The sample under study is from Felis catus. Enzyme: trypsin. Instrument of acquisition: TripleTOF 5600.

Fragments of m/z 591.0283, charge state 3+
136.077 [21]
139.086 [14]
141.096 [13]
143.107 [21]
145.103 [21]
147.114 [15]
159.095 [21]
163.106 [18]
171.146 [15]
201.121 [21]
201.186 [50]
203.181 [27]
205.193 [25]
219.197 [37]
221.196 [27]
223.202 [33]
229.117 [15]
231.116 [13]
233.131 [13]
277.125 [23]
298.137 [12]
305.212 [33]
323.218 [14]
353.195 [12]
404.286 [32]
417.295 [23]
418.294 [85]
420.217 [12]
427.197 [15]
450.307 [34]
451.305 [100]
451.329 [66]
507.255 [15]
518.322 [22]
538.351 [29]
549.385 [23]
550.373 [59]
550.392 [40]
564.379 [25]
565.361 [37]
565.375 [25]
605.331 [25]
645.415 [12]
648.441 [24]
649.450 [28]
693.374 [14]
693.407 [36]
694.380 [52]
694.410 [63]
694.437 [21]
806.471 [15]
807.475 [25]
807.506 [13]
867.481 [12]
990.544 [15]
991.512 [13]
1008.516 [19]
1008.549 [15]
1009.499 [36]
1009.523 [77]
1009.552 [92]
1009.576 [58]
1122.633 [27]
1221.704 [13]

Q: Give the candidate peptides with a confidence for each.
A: (+304.21)-LFEISDIVVK(+304.21) (prob. 99%)

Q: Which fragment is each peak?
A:
1009.55 b6
418.29 b1
694.41 b3
550.39 y2
565.36 b2
305.21 intact tag
649.45 y3
1122.63 b7
1221.70 b8
807.51 b4